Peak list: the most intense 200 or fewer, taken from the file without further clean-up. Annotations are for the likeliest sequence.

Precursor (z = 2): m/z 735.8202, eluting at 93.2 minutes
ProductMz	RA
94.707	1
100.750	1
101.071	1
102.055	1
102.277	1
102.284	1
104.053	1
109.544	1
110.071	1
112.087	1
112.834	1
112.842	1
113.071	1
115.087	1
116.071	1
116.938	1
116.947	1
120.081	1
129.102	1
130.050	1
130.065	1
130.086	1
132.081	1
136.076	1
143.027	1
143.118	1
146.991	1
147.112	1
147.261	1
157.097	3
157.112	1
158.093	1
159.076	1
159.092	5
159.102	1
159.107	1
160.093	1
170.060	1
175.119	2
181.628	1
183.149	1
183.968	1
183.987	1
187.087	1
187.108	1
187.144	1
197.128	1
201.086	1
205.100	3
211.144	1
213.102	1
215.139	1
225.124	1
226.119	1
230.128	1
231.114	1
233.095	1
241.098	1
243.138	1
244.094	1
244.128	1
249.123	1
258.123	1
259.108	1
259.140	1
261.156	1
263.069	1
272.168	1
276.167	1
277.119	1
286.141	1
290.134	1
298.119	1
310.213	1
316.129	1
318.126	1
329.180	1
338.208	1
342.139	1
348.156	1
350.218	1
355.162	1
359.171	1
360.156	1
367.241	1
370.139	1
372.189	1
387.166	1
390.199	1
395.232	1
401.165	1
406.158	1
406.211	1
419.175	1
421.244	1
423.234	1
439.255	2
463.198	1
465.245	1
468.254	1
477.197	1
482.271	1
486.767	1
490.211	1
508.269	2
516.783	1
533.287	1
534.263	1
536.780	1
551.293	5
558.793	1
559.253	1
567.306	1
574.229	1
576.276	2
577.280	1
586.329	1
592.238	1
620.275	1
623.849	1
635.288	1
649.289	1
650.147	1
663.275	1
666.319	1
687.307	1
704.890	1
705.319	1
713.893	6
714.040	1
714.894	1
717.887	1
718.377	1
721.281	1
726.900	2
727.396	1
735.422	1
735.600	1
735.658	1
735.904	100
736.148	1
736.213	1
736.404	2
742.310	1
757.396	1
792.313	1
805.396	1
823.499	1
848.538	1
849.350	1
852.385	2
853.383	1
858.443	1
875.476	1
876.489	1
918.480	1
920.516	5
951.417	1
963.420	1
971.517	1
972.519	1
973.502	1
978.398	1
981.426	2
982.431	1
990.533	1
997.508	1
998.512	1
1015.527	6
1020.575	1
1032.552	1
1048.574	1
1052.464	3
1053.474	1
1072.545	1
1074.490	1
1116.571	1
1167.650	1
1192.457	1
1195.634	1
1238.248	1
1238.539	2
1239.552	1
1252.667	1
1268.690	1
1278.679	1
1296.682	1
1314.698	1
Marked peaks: 102.055 imm. E | 104.053 imm. M | 120.081 imm. F | 129.102 y1-H2O | 130.086 y1-NH3 | 147.112 y1 | 159.092 imm. W | 160.093 imm. W isotope | 205.100 a2 | 233.095 b2 | 244.128 y2-NH3 | 261.156 y2 | 348.156 internal-AEF | 372.189 y3-H2O | 387.166 internal-WAE | 390.199 y3 | 401.165 b3-H2O | 406.158 internal-EFE | 419.175 b3 | 463.198 internal-FEW | 477.197 internal-AEFE | 490.211 b4 | 559.253 y4-NH3 | 576.276 y4 | 577.280 y4 isotope | 592.238 internal-EFEW | 687.307 y5-H2O | 705.319 y5 | 852.385 y6 | 853.383 y6 isotope | 963.420 y7-H2O | 981.426 y7 | 982.431 y7 isotope | 1052.464 y8 | 1053.474 y8 isotope | 1238.539 y9 | 1239.552 y9 isotope
Sequence: TMWAEFEWENK
Confidence in the match: almost certain
Other possibilities: n/a
PTMs: none; Elemental formula: C68H91N15O20S; Mass error: -1.8 ppm; Backbone bonds with an ion: 9 of 10; Measured neutral mass: 1469.626 Da

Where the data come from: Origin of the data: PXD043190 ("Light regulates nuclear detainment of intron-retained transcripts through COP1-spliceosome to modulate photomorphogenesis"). The biological source of the sample is Arabidopsis thaliana. For digestion, trypsin was used. Spectra from Orbitrap Fusion, fragmentation method HCD.